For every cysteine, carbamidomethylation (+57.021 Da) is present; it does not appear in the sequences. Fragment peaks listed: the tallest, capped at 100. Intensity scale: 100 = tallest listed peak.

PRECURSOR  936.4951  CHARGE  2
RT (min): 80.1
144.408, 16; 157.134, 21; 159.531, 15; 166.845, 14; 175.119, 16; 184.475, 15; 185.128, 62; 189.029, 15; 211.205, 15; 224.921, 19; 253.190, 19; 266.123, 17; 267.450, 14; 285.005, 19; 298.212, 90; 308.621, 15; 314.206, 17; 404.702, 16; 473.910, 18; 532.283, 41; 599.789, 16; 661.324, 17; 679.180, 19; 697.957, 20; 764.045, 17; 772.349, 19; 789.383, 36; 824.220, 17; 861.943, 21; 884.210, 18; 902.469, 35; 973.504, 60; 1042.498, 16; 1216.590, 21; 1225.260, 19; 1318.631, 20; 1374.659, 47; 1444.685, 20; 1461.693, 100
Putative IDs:
* ALIISGTNEALQETGGAAR	99%
Mods: none
Theoretical neutral mass: 1870.9749 Da
Mass error: +0.4 ppm
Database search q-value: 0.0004
Species: Sparus aurata
Neutral mass: 1870.976 Da
Cleavage: one end was not made by the enzyme
Residues the ladder does not order: A1-L2, G6-T7, N8-E9, T14-A18
Annotated peaks: a(2) at 157.134, y(1) at 175.119, b(2) at 185.128, b(3) at 298.212, IIS internal at 314.206, y(6) at 532.283, y(12)-H2O++ at 599.789, y(7) at 661.324, y(8) at 789.383, y(9) at 902.469, y(10) at 973.504, y(12) at 1216.590, y(14) at 1374.659, y(15) at 1461.693

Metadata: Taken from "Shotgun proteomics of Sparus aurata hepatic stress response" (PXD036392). The biological source of the sample is Sparus aurata. Sample details: material: liver; trial: overcrowding; time: 54 days. Digest: trypsin. Recorded on Q Exactive.